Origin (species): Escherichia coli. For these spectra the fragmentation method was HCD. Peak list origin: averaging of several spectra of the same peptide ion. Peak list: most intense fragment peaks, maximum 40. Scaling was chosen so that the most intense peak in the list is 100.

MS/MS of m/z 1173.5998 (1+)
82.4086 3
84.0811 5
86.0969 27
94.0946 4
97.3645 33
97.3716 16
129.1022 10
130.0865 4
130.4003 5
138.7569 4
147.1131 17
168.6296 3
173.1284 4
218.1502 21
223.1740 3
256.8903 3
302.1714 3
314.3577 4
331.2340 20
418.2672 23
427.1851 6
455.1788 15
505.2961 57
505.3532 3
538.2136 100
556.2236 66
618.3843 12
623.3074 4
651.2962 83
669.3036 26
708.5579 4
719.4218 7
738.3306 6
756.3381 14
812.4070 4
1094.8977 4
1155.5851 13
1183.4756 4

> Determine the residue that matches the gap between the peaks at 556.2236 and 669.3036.
The gap equals 113.0800 and corresponds to leucine or isoleucine (L/I), which has a residue mass of 113.0841.

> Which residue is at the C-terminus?
Residue: lysine (K).

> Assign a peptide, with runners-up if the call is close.
Q(pyro)DDLTISSLAK (0.99)

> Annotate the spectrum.
imm(K-NH3) 84.0811
imm(L/I) 86.0969
y1-H2O 129.1022
y1 147.1131
y2 218.1502
internal TIS 302.1714
y3 331.2340
y4 418.2672
a4 427.1851
b4 455.1788
y5 505.2961
b5-H2O 538.2136
b5 556.2236
y6 618.3843
b6-H2O 651.2962
b6 669.3036
y7 719.4218
b7-H2O 738.3306
b7 756.3381
p-H2O 1155.5851